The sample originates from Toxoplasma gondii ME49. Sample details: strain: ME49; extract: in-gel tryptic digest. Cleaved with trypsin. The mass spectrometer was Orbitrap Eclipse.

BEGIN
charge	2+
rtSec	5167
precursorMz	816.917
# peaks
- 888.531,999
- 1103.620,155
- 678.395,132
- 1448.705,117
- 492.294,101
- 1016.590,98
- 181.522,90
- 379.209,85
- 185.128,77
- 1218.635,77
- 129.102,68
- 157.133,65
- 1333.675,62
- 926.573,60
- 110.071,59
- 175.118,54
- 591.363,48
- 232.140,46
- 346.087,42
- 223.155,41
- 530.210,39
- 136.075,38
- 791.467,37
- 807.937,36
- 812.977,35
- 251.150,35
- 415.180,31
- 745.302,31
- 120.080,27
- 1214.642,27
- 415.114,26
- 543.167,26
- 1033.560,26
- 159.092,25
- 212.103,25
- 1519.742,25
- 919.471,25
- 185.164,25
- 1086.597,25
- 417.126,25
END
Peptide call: IADDDSQPISVIFGR [99%]
Modifications: none
Bonds covered: 13 of 14
Protein: Symplekin C-terminal domain-containing protein (TGME49_247330, S8ERS2)
Neutral mass: 1631.819 Da
Ions assigned:
mz,ion
120.080,imm(F)
157.133,a2
175.118,y1
185.128,b2
232.140,y2
346.087,int(DDD)
379.209,y3
415.180,b4
417.126,int(ADDD)
492.294,y4
530.210,b5
591.363,y5
678.395,y6
745.302,b7
888.531,y8
1016.590,y9
1086.597,y10-NH3
1103.620,y10
1218.635,y11
1333.675,y12
1448.705,y13
1519.742,y14